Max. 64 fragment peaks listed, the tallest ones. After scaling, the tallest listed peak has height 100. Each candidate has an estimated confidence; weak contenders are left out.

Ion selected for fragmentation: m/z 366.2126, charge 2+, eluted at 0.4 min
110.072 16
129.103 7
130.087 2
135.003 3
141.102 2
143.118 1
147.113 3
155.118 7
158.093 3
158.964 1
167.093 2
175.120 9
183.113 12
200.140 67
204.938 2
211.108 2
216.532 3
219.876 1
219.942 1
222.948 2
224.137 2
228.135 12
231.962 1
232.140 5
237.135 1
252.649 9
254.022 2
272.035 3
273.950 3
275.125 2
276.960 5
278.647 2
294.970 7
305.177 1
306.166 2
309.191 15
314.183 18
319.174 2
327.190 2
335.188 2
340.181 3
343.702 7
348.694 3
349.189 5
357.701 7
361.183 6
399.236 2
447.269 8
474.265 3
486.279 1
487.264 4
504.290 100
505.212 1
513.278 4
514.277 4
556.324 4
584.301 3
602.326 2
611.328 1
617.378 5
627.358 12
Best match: NLGGSKR
Estimated confidence: 90%
PTMs: none
Elemental formula: C29H54N12O10
Calculated mass: 730.4086 Da
Error: +2.8 ppm
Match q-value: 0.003
Measured neutral mass: 730.411 Da
Cleavage: one end was not made by the enzyme
Fragment ions: y1-NH3 158.093 | y1 175.120 | a2 200.140 | b2-NH3 211.108 | y4 2+ 224.137 | b2 228.135 | y5 2+ 252.649 | y6 2+ 309.191 | parent-NH3 2+ 357.701 | y4 447.269 | y5-H2O 486.279 | y5-NH3 487.264 | y5 504.290 | y6 617.378

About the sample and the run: In terms of species, the sample is from Homo sapiens. Digest: trypsin. Instrument used: Q Exactive. Fragmentation used: HCD.